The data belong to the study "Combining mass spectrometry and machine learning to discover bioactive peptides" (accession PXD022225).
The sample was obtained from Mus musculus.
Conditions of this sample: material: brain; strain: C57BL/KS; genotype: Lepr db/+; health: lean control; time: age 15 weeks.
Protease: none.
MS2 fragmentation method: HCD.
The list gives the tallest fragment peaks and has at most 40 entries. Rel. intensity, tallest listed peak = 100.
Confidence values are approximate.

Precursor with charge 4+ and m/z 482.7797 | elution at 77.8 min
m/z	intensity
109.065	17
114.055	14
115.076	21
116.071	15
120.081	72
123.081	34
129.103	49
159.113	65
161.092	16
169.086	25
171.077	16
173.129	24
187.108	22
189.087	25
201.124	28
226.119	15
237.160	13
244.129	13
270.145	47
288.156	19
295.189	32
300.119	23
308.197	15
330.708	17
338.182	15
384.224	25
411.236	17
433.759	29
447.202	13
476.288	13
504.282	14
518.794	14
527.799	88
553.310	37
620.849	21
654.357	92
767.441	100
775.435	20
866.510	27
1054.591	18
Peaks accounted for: 338.18 -> y2 | 553.31 -> y4 | 654.36 -> y5 | 767.44 -> y6 | 384.22 -> y6^2 | 866.51 -> y7 | 433.76 -> y7^2 | 1054.59 -> y9 | 527.80 -> y9^2 | 620.85 -> y11^2 | 504.28 -> b4 | 775.44 -> b7 | 518.79 -> y9-H2O^2 | 244.13 -> b4-NH3^2 | 201.12 -> a2 | 476.29 -> a4 | 159.11 -> SV-CO internal | 161.09 -> ST-CO internal | 171.08 -> ST-H2O internal | 187.11 -> SV internal | 189.09 -> ST internal | 270.15 -> VST-H2O internal | 288.16 -> VST internal | 120.08 -> Imm-F
Matches:
1) LDKFLASVSTVLTSKYR 0.50
2) LDKFIASVSTVLTSKYR 0.50
The I/L forms fit the peaks equally well.